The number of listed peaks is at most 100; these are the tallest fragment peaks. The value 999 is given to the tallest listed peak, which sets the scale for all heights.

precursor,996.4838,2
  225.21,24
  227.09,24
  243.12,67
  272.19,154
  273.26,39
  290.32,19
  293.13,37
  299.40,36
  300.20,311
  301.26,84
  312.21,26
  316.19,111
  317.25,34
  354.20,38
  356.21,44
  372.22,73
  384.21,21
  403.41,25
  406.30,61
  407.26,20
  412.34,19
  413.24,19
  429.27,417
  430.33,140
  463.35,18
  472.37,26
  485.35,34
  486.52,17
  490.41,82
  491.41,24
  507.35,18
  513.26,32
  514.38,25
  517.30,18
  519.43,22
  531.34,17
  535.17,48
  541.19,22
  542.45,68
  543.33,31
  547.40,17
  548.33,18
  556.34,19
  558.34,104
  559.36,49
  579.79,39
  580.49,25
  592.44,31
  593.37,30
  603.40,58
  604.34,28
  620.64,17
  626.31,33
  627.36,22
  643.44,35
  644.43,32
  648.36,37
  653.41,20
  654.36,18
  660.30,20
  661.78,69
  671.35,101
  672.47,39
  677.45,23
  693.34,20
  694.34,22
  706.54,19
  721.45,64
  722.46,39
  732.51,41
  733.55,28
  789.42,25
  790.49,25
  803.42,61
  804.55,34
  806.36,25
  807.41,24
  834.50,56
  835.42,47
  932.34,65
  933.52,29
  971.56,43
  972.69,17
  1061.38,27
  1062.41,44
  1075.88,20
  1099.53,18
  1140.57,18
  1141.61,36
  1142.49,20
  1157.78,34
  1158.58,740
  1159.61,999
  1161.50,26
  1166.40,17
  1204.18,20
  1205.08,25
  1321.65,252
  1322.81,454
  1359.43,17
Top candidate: IWELEYPEEAEISLDR
Reliability: 99%
Runners-up: none found
Mods: none | Calculated mass: 1990.9524 Da | Error: +0.3 ppm | Explained intensity: 42% | Backbone bonds with an ion: 9 of 15 | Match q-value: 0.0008 | Organism: Caenorhabditis elegans | Neutral mass: 1990.953 Da
Annotation: 272.19 is a2 or y2-H2O, 300.20 is b2, 429.27 is b3, 430.33 is b3 iso1, 472.37 is y4-H2O, 490.41 is y4, 491.41 is y4 iso1, 542.45 is b4, 543.33 is b4 iso1, 579.79 is y10²⁺, 603.40 is y5, 604.34 is y5 iso1, 643.44 is a5, 671.35 is b5, 672.47 is b5 iso1, 732.51 is y6, 803.42 is y7, 804.55 is y7 iso1, 806.36 is a6, 834.50 is b6, 1140.57 is y10-H2O, 1141.61 is y10-NH3, 1142.49 is y10-NH3 iso1, 1158.58 is y10, 1321.65 is y11

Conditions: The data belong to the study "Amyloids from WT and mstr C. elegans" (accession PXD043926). The biological material was derived from Caenorhabditis elegans. Conditions of this sample: strain: N2; genotype: wild type; material: whole worms; time: young adult; extract: amyloid enrichment (water-recovered, NaCl-precipitated insoluble fraction). Proteins were proteolysed with trypsin. Fragment spectra were generated by HCD and measured on Orbitrap Fusion Lumos. MS2 resolution: low (0.5 m/z tolerance).